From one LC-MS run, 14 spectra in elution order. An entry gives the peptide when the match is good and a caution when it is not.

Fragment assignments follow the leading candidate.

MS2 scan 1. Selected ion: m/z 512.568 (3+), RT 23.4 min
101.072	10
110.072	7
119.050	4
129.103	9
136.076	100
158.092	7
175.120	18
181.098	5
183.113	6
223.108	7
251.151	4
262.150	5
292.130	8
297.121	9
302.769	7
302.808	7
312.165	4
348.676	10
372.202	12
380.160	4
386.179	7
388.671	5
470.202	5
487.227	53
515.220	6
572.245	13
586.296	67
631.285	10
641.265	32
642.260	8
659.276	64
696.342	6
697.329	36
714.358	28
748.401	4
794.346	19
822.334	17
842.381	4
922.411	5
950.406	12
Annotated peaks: 175.120 y1 +R, 262.150 y2 +S, 487.227 y4 +D[-18.0106]Q, 586.296 y5 +V, 714.358 y6 +Q, 386.179 b3 +NRD, 515.220 b4 +E, 572.245 b5 +G, 659.276 b6 +S, 822.334 b7 +Y, 950.406 b8 +Q, 158.092 y1-NH3, 372.202 y3-H2O, 470.202 y4-NH3, 696.342 y6-H2O, 697.329 y6-NH3, 348.676 y6-H2O++, 641.265 b6-H2O, 631.285 a6, 794.346 a7, 292.130 int YQ, 101.072 immonium Q, 136.076 immonium Y
Peptide: NRDEGSYQVD[-18.0106]QSR
Probability correct: 50%
Other possibilities: NRDEGSYQVDQS[-18.0106]R 35%

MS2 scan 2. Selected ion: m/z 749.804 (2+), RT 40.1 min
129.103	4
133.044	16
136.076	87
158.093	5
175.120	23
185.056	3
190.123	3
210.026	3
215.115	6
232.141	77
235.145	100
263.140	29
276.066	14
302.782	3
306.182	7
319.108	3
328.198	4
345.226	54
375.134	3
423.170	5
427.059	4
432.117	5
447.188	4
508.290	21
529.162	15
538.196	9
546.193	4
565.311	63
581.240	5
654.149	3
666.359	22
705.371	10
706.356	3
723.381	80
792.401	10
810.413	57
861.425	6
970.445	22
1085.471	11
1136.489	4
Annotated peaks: 175.120 y1 +R, 232.141 y2 +G, 345.226 y3 +L, 508.290 y4 +Y, 565.311 y5 +G, 666.359 y6 +T, 723.381 y7 +G, 810.413 y8 +S, 970.445 y9 +C[+57.0215], 1085.471 y10 +D, 263.140 b2 +YV, 529.162 b4 +C[+47.9847]D, 158.093 y1-NH3, 215.115 y2-NH3, 328.198 y3-NH3, 705.371 y7-H2O, 706.356 y7-NH3, 792.401 y8-H2O, 235.145 a2, 276.066 int DC[+57.0215], 427.059 int C[+47.9847]DC[+57.0215], 133.044 immonium C(cam), 136.076 immonium Y
Peptide: YVC[+47.9847]DC[+57.0215]SGTGYLGR
Probability correct: 90%

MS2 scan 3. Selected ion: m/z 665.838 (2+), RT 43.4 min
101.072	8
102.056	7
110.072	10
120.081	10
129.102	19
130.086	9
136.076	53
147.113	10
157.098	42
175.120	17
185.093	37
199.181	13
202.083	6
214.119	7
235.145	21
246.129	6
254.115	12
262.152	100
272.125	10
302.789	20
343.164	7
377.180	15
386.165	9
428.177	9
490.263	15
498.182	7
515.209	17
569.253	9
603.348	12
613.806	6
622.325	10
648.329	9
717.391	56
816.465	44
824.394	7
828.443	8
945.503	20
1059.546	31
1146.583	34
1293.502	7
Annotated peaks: 175.120 y1 +R, 262.152 y2 +S, 377.180 y3 +D, 490.263 y4 +L, 603.348 y5 +L, 717.391 y6 +N, 816.465 y7 +V, 945.503 y8 +E, 1059.546 y9 +N, 1146.583 y10 +S, 622.325 y11++ +P, 185.093 b2 +SP, 272.125 b3 +S, 386.165 b4 +N, 515.209 b5 +E, 613.806 y11-NH3++, 254.115 b3-H2O, 498.182 b5-NH3, 157.098 a2, 202.083 int SN, 214.119 int VN, 343.164 int NEV, 428.177 int PSNE, 102.056 immonium E
Peptide: SPSNEVNLLDSR
Probability correct: 99%

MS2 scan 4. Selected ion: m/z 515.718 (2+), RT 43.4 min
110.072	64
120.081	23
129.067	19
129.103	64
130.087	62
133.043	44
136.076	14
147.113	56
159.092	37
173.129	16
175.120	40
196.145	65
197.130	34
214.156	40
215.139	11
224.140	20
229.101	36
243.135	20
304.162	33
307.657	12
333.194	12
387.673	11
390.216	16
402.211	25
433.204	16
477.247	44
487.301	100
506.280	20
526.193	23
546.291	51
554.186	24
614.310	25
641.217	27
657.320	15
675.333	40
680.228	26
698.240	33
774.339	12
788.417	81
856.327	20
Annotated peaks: 147.113 y1 +K, 333.194 y2 +W, 390.216 y3 +G, 477.247 y4 +S, 614.310 y5 +H, 307.657 y5++, 774.339 y6 +C[+57.0215], 387.673 y6++, 554.186 b4, 641.217 b5 +S, 698.240 b6 +G, 129.103 y1-H2O, 130.087 y1-NH3, 680.228 b6-H2O, 229.101 a2, 526.193 a4, 110.072 immonium H, 133.043 immonium C(cam), 159.092 immonium W
Peptide: C[+39.9949]LC[+57.0215]HSGWK
Probability correct: 75%

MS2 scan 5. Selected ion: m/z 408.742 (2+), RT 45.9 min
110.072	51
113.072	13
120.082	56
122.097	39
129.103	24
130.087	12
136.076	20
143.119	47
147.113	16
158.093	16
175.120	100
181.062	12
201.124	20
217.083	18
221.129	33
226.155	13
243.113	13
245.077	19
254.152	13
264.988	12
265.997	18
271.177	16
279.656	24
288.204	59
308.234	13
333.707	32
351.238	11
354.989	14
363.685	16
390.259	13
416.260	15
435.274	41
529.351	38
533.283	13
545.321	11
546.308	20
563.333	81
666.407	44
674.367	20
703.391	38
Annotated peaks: 175.120 y1 +R, 288.204 y2 +I, 435.274 y3 +F, 563.333 y4 +Q, 703.391 y6 +T[-18.0106]G, 254.152 b3 +LT[-18.0106]G, 158.093 y1-NH3, 271.177 y2-NH3, 545.321 y4-H2O, 546.308 y4-NH3, 226.155 a3, 120.082 immonium F
Peptide: LT[-18.0106]GQFIR
Probability correct: 85%

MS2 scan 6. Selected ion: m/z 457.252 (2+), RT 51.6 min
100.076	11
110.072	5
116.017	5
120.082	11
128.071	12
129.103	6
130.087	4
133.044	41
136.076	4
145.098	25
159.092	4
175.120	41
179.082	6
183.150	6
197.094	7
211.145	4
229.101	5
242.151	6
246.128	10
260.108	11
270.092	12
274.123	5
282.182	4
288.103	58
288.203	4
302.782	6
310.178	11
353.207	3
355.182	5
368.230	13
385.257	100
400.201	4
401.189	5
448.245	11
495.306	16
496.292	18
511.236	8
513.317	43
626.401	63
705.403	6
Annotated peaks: 175.120 y1 +R, 288.203 y2 +I, 385.257 y3 +P, 513.317 y4 +Q, 626.401 y5 +L, 128.071 b1 +[+27.9949]-V, 288.103 b2 +C[+57.0215], 401.189 b3 +L, 368.230 y3-NH3, 495.306 y4-H2O, 496.292 y4-NH3, 270.092 b2-H2O, 511.236 b4-H2O, 100.076 a1, 260.108 a2, 448.245 prec-H2O++, 183.150 int PI-CO, 211.145 int PI, 242.151 int LQ, 246.128 int C[+57.0215]L-CO, 274.123 int C[+57.0215]L, 133.044 immonium C(cam)
Peptide: [+27.9949]-VC[+57.0215]LQPIR
Probability correct: 90%

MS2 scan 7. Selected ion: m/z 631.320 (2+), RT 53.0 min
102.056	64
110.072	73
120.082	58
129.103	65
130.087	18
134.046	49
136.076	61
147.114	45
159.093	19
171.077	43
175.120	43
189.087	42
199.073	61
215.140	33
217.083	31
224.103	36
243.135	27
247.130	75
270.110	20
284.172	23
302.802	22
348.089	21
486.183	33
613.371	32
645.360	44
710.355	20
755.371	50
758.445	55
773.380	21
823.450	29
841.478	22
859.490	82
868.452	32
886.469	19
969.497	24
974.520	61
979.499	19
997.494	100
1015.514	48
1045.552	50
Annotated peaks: 134.046 y1 +D, 247.130 y2 +L, 645.360 y5 +RLE, 758.445 y6 +L, 859.490 y7 +T, 974.520 y8 +D, 1045.552 y9 +A, 217.083 b2 +ES, 773.380 b7, 886.469 b8 +L, 1015.514 b9 +E, 841.478 y7-H2O, 199.073 b2-H2O, 270.110 b3-H2O, 486.183 b5-H2O, 755.371 b7-H2O, 868.452 b8-H2O, 997.494 b9-H2O, 102.056 a1, 189.087 a2, 215.140 int TL, 243.135 int LE
Peptide: ESADTLRLELD
Probability correct: 99%

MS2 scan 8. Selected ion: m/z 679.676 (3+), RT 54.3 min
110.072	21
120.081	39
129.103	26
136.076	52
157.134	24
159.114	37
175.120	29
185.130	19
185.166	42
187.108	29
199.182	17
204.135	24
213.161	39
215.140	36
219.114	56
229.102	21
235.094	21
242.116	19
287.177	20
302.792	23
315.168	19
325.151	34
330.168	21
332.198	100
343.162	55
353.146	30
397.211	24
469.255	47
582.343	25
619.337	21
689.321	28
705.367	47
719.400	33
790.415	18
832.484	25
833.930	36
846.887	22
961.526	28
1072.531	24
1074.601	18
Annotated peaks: 204.135 y2 +GK, 332.198 y3 +Q, 469.255 y4 +H, 582.343 y5 +I, 719.400 y6 +H, 832.484 y7 +L, 961.526 y8 +E, 1074.601 y9 +L, 619.337 y10++ +Y, 705.367 y12++ +GD, 790.415 y14++ +GL, 833.930 y15++ +S, 129.103 y1-H2O, 187.108 y2-NH3, 315.168 y3-NH3, 353.146 b4-H2O, 343.162 int GLGD, 110.072 immonium H, 136.076 immonium Y
Peptide: VD[-18.0106]SSSGLGDYLELHIHQGK
Probability correct: 40%
Other possibilities: VDSS[-18.0106]SGLGDYLELHIHQGK 25%; VDS[-18.0106]SSGLGDYLELHIHQGK 20%

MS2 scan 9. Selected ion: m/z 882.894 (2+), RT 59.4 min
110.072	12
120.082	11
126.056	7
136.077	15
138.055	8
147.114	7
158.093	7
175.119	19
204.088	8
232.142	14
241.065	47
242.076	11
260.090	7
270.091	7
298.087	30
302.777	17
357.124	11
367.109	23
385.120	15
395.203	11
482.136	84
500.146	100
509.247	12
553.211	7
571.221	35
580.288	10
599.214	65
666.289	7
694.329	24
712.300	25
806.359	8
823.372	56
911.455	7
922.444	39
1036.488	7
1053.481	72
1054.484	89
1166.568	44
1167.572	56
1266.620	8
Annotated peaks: 175.119 y1 +R, 232.142 y2 +G, 395.203 y3 +Y, 509.247 y4 +N, 580.288 y5 +A, 694.329 y6 +N, 823.372 y7 +E, 922.444 y8 +V, 1053.481 y9 +M, 1166.568 y10 +I, 241.065 b2 +C[+39.9949]P, 298.087 b3 +G, 385.120 b4 +S, 500.146 b5 +D, 599.214 b6 +V, 712.300 b7 +I, 158.093 y1-NH3, 367.109 b4-H2O, 482.136 b5-H2O, 270.091 a3, 357.124 a4, 571.221 a6, 242.076 int GSD-H2O, 260.090 int GSD, 136.077 immonium Y, 1054.484 y9 isotope, 1167.572 y10 isotope
Peptide: C[+39.9949]PGSDVIMVENANYGR
Probability correct: 75%

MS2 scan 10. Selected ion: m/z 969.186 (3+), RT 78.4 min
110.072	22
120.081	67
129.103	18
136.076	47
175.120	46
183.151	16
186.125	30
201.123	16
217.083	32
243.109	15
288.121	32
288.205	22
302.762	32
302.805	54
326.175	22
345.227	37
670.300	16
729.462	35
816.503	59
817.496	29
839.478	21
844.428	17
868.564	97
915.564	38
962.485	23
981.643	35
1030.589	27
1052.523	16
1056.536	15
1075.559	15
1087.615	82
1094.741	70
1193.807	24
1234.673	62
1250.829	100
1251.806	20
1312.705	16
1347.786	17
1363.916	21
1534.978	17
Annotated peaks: 175.120 y1 +R, 288.205 y2 +L, 345.227 y3 +G, 729.462 y7, 816.503 y8 +S, 915.564 y9 +V, 1030.589 y10 +D, 1087.615 y11 +G, 1234.673 y12 +F, 1347.786 y13 +I, 217.083 b2 +SE, 288.121 b3 +A, 201.123 int TV, 110.072 immonium H, 120.081 immonium F
Peptide: SEAAM[+15.9949]TVLSGHVVVC[+57.0215]IFGDVSSALIGLR with an M+1 precursor
Probability correct: 90%

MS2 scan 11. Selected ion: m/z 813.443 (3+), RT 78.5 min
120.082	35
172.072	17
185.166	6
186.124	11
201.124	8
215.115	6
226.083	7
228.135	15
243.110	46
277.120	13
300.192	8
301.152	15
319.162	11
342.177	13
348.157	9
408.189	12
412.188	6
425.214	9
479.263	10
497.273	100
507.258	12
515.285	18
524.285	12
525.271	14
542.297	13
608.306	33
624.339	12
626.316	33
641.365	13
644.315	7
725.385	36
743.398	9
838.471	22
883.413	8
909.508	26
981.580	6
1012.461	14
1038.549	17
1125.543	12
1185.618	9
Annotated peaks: 301.152 y3 +N[-17.0265]GK, 497.273 y5 +PV, 626.316 y6 +E, 725.385 y7 +V, 838.471 y8 +L, 909.508 y9 +A, 1038.549 y10 +E, 1185.618 y11 +F, 172.072 b2 +NG, 243.110 b3 +A, 342.177 b4 +V, 542.297 b6 +SL, 641.365 b7 +V, 981.580 b10 +INL, 186.124 y2-H2O, 608.306 y6-H2O, 226.083 b3-NH3, 412.188 b5-NH3, 524.285 b6-H2O, 525.271 b6-NH3, 624.339 b7-NH3, 215.115 a3, 201.124 int SL, 228.135 int IN, 277.120 int FE, 300.192 int VSL, 348.157 int AFE, 120.082 immonium F
Peptide: NGAVSLVINLGSGAFEALVEPVN[-17.0265]GK
Probability correct: 75%

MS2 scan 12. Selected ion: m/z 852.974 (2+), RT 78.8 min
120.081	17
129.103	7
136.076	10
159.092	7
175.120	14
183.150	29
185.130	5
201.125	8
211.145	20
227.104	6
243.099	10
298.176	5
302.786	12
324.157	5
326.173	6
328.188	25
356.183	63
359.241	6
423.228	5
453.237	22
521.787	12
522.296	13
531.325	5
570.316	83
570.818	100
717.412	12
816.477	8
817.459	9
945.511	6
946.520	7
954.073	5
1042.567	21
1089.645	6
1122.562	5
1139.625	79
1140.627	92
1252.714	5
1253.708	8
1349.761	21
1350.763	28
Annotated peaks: 175.120 y1 +R, 359.241 y3 +AL, 531.325 y5 +TA, 717.412 y6 +W, 816.477 y7 +V, 945.511 y8 +E, 1042.567 y9 +P, 521.787 y9++, 1139.625 y10 +P, 570.316 y10++, 1252.714 y11 +L, 1349.761 y12 +P, 243.099 b2 +[+27.9949]-VD, 356.183 b3 +L, 453.237 b4 +P, 328.188 a3, 183.150 int LP-CO, 185.130 int AL, 211.145 int LP, 227.104 int PE, 324.157 int PPE, 326.173 int DLP, 423.228 int PPEV, 159.092 immonium W, 570.818 y10++ isotope, 946.520 y8 isotope, 1140.627 y10 isotope, 1350.763 y12 isotope
Peptide: [+27.9949]-VDLPLPPEVWTAALR
Probability correct: 85%

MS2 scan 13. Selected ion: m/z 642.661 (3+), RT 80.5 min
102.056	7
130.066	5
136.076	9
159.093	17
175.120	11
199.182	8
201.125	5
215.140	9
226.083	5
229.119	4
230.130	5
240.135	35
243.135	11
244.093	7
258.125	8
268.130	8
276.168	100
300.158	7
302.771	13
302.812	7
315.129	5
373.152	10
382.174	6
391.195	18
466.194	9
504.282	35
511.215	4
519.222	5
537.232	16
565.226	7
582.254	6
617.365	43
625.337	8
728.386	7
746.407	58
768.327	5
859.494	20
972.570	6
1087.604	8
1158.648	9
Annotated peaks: 175.120 y1 +R, 276.168 y2 +T, 391.195 y3 +D, 504.282 y4 +I, 617.365 y5 +L, 746.407 y6 +E, 859.494 y7 +L, 972.570 y8 +L, 1087.604 y9 +D, 1158.648 y10 +A, 268.130 b3 +D[-18.0106]GL, 382.174 b4 +N, 511.215 b5 +E, 582.254 b6 +A, 768.327 b7 +W, 728.386 y6-H2O, 565.226 b6-NH3, 240.135 a3, 201.125 int DL-CO, 215.140 int LE-CO, 226.083 int NE-H2O, 229.119 int DL, 230.130 int AW-CO, 243.135 int LE, 244.093 int NE, 258.125 int AW, 300.158 int ADL, 315.129 int NEA, 373.152 int WAD, 102.056 immonium E, 159.093 immonium W
Peptide: D[-18.0106]GLNEAWADLLELIDTR
Probability correct: 80%

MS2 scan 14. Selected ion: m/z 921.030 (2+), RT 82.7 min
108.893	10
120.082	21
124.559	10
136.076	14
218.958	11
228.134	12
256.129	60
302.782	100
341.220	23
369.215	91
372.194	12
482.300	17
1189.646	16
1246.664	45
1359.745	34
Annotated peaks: 1189.646 y10, 1246.664 y11 +G, 1359.745 y12 +L, 256.129 b2 +[+27.9949]-NL, 369.215 b3 +L, 482.300 b4 +I, 228.134 a2, 341.220 a3, 120.082 immonium F
Peptide: [+27.9949]-NLLILGFTNFIAHAIR
Probability correct: 35%

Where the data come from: Species listed for the study: Mus musculus and Rattus norvegicus. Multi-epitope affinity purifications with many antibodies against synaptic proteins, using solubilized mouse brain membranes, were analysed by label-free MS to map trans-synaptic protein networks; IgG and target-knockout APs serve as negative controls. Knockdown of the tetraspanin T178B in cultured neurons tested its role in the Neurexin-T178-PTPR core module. Peptides were generated by digestion with trypsin. The method of fragmentation was HCD.